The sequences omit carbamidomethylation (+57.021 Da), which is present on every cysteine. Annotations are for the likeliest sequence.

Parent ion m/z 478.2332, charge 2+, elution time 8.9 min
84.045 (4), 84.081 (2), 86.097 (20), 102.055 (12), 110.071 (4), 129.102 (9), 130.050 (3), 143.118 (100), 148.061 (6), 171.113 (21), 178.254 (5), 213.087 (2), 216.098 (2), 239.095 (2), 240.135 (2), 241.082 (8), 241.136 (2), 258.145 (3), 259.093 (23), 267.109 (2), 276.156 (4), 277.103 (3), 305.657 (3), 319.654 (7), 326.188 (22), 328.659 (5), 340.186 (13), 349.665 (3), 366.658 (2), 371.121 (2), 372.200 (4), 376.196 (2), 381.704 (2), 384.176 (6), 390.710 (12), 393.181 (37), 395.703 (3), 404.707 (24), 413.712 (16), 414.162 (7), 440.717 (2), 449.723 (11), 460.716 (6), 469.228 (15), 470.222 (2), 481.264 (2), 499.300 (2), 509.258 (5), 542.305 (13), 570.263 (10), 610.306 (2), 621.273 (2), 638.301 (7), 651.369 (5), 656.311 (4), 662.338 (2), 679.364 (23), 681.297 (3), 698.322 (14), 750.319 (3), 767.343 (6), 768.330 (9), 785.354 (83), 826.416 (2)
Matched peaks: 148.061 = y1 +E, 277.103 = y2 +E, 414.162 = y3 +H, 570.263 = y4 +R, 698.322 = y5 +Q, 349.665 = y5^2+, 785.354 = y6 +S, 393.181 = y6^2+, 449.723 = y7^2+ +L, 171.113 = b2 +GL, 258.145 = b3 +S, 542.305 = b5 +QR, 679.364 = b6 +H, 340.186 = b6^2+, 404.707 = b7^2+ +E, 130.050 = y1-H2O, 259.093 = y2-H2O, 681.297 = y5-NH3, 767.343 = y6-H2O, 768.330 = y6-NH3, 384.176 = y6-H2O^2+, 440.717 = y7-H2O^2+, 240.135 = b3-H2O, 662.338 = b6-NH3, 395.703 = b7-H2O^2+, 143.118 = a2, 651.369 = a6, 469.228 = parent-H2O^2+, 216.098 = int. SQ, 267.109 = int. HE, 372.200 = int. SQR, 509.258 = int. SQRH, 84.045 = immonium E-H2O, 86.097 = immonium L/I, 102.055 = immonium E, 110.071 = immonium H
Interpretation: GLSQRHEE (prob. 99%)
Modifications: none
Formula: C38H62N14O15
Calculated mass: 954.4519 Da
Share of listed intensity explained: 78%
Cleavages seen: 7 of 7
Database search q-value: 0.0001
Source protein: Myosin-9 (MYH9, P35579)
Residues: 1396-1403
Species: Homo sapiens
Neutral mass: 954.452 Da

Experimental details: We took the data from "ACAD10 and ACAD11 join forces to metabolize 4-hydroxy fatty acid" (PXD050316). Organism(s): Homo sapiens. Conditions of this sample: material: cell lysate affinity pull-down; extract: anti-HA pull-down. The protease here was Glu-C. Instrument: Orbitrap Fusion Lumos, HCD.